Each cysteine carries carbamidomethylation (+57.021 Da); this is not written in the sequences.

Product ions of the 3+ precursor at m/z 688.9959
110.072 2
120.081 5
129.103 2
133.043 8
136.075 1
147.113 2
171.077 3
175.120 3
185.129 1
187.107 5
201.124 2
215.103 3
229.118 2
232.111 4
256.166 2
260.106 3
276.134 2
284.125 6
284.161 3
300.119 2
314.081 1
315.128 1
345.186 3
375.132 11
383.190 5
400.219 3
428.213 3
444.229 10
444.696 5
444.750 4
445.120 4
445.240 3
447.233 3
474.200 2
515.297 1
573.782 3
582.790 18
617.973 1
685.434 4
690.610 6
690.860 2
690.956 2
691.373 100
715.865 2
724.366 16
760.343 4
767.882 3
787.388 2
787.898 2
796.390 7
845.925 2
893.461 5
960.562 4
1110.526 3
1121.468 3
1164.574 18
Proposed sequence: DVCVGSP[Oxidation]GIP[Oxidation]GTPGSHGLP[Oxidation]GR
Estimated probability: 70%
Competing matches: anything else (confidence 30%)
Ion assignments: 110.072 (Imm-H); 133.043 (Imm-C(cam)); 175.120 (y1+); 187.107 (a2+); 215.103 (b2+); 284.161 (int(P[Oxidation]GI)); 315.128 (int(GSP[Oxidation]G)); 345.186 (y3+); 375.132 (b3+); 447.233 (y9++); 474.200 (b4+); 515.297 (y5+); 573.782 (y12-H2O++); 582.790 (y12++); 724.366 (y15++); 767.882 (y16++); 787.388 (y17-H2O++); 796.390 (y17++); 845.925 (y18++); 893.461 (y9+); 1164.574 (y12+)

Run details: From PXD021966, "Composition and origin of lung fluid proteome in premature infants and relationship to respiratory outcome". The sample derives from Homo sapiens. Recorded for this sample: material: tracheal aspirate; clinical group: intubated premature infant with lung injury. Proteolytic enzyme: trypsin. Spectra from Q Exactive, fragmentation method HCD.